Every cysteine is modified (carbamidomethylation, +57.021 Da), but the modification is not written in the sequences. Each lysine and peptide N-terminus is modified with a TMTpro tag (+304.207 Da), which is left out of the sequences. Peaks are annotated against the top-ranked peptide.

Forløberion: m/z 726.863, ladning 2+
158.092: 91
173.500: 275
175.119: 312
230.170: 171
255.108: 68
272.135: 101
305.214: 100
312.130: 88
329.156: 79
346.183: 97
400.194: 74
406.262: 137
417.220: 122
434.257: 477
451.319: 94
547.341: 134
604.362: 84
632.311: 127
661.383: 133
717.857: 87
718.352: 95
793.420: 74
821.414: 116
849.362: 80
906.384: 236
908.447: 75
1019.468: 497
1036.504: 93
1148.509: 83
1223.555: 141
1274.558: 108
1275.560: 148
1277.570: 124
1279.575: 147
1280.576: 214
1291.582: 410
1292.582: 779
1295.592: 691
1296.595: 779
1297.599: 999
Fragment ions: 158.092 (y1-17); 175.119 (y1); 272.135 (y2-17); 305.214 (intact tag); 329.156 (y3-17); 346.183 (y3); 400.194 (y4-17); 406.262 (a1); 417.220 (y4); 434.257 (b1); 547.341 (b2); 604.362 (b3); 632.311 (y6); 661.383 (b4); 717.857 (prec-18^2+); 718.352 (prec-17^2+); 793.420 (a5); 821.414 (b5); 849.362 (y8); 906.384 (y9); 908.447 (b6); 1019.468 (y10); 1036.504 (b7)
Leading candidate: ELGGCSQAGNR 99%
Formula: C51[13C]7H98N18[15N]2O21S | Monoisotopic mass: 1451.7112 Da | Protein match: ArfGAP with FG repeats 2 (Agfg2, A0A8I6GAX8) | Location: 35-45 | Organism: Rattus norvegicus | Measured neutral mass: 1451.711 Da

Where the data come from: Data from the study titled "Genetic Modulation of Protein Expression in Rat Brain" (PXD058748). The analysed material came from Rattus norvegicus. Proteolysis was carried out with trypsin. Instrument used: Orbitrap Fusion. Fragmentation used: HCD.